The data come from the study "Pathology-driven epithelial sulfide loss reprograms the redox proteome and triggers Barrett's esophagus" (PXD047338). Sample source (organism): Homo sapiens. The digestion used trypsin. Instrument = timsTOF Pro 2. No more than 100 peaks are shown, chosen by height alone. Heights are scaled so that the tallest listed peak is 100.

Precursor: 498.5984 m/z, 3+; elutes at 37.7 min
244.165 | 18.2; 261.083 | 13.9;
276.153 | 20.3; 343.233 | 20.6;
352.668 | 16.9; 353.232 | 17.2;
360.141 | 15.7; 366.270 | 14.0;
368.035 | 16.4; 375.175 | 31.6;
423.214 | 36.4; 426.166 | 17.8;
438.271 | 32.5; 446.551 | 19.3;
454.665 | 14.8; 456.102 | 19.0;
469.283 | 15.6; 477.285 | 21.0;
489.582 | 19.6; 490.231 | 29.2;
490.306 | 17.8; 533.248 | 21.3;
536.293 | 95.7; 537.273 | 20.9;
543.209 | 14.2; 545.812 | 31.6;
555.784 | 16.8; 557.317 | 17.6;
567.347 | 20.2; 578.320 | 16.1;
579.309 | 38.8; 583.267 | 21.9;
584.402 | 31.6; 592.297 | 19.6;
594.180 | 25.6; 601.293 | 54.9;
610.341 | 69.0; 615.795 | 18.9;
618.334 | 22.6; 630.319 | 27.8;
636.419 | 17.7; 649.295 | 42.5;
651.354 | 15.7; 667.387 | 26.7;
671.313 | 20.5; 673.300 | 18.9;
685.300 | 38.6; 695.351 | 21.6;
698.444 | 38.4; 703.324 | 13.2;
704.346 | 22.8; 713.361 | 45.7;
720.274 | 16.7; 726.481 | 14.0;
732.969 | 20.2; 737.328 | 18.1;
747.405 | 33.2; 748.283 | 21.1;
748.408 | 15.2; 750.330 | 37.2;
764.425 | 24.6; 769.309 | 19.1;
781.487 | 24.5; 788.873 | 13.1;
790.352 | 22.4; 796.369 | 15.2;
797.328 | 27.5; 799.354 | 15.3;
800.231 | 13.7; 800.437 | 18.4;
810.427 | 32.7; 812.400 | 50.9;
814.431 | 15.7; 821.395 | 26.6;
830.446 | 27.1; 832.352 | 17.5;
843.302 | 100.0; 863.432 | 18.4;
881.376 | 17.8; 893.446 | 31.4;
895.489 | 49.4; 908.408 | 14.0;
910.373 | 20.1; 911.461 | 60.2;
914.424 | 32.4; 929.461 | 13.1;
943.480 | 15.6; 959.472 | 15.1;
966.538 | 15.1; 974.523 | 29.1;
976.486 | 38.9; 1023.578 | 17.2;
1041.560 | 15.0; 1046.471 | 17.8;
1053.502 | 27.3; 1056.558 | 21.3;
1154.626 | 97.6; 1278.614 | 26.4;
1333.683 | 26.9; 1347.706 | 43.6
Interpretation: FKM[Oxidation]PEM[Oxidation]NIKVPK 0.99
Molecular formula: C67H112N16O18S2 | Calculated monoisotopic mass: 1492.7782 Da | Precursor error: -3.2 ppm | Share of listed intensity explained: 17% | Bonds covered: 8 of 11 | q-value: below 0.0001 | Taxon: Homo sapiens
Assignments:
244.17: y2
343.23: y3
584.40: y5
698.44: y6
974.52: y8
536.29: y9^2
423.21: b3
649.30: b5
910.37: b7
1347.71: b11
781.49: y7-CH4SO
601.29: y10-NH3^2